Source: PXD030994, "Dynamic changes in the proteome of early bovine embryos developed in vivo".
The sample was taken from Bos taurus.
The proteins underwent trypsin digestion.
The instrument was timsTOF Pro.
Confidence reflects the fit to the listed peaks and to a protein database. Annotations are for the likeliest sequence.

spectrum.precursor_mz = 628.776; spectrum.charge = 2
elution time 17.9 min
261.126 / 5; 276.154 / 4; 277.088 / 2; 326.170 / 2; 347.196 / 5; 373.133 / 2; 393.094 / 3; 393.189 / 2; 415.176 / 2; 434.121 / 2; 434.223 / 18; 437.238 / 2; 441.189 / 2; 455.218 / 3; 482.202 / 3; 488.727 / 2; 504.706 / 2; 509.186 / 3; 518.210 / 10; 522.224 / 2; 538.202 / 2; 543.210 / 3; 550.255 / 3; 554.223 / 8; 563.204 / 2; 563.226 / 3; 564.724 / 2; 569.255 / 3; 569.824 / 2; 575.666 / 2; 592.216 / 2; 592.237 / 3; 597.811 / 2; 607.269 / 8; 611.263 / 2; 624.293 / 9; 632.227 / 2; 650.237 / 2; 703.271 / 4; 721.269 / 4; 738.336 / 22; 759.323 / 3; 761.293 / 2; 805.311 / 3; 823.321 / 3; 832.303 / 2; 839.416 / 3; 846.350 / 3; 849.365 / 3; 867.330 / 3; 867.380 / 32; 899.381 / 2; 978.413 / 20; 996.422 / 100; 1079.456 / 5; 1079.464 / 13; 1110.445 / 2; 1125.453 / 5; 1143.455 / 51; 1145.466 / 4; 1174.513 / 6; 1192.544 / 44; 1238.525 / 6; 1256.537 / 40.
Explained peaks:
mz,ion
261.126,b(2)
434.223,y(3)
563.226,y(9)-H2O++
607.269,b(5)
805.311,b(7)-H2O
823.321,b(7)
978.413,y(8)-H2O
996.422,y(8)
1079.456,y(9)-CH4SO
1125.453,y(9)-H2O
1143.455,y(9)
1256.537,prec
Candidates: {"IM(ox)AQM(ox)SEMQR": "toss-up"}
Observed mass: 1255.537 Da